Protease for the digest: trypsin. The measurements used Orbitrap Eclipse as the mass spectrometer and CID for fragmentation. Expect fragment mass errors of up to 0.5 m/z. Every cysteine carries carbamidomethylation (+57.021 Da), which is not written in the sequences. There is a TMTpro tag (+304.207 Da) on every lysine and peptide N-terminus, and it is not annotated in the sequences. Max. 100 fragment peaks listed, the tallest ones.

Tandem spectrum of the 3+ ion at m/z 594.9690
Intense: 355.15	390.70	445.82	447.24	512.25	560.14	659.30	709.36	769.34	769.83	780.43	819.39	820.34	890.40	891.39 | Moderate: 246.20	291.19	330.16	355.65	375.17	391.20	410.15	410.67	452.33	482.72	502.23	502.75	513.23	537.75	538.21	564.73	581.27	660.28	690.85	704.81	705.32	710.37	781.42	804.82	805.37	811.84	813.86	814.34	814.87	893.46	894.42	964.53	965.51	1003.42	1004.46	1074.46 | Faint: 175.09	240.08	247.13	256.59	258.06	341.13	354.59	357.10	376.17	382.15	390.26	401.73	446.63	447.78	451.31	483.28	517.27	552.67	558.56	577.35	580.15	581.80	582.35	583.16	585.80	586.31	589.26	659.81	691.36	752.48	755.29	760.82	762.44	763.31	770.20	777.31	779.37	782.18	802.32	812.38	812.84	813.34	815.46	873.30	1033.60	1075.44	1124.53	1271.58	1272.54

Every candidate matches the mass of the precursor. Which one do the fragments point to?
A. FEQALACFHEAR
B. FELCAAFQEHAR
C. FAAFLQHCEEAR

Pick A, FEQALACFHEAR. A count of matched b and y ions gives 26 for A, 9 for B and 8 for C.

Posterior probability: 99%
Fragment assignments: 175.09 y1, 246.20 y2, 375.17 y3, 512.25 y4, 256.59 y4(2+), 659.30 y5, 330.16 y5(2+), 819.39 y6, 410.15 y6(2+), 890.40 y7, 445.82 y7(2+), 1003.42 y8, 502.23 y8(2+), 1074.46 y9, 537.75 y9(2+), 452.33 b1, 581.27 b2, 709.36 b3, 355.15 b3(2+), 780.43 b4, 390.70 b4(2+), 893.46 b5, 447.24 b5(2+), 964.53 b6, 482.72 b6(2+), 1124.53 b7, 1271.58 b8, 704.81 b9(2+), 769.34 b10(2+), 805.37 b11(2+), 802.32 y6-NH3, 691.36 b3-H2O, 376.17 y3+i, 513.23 y4+i, 710.37 b3+i, 781.42 b4+i, 820.34 y6+i, 891.39 y7+i, 894.42 b5+i, 965.51 b6+i, 1004.46 y8+i, 1075.44 y9+i, 1272.54 b8+i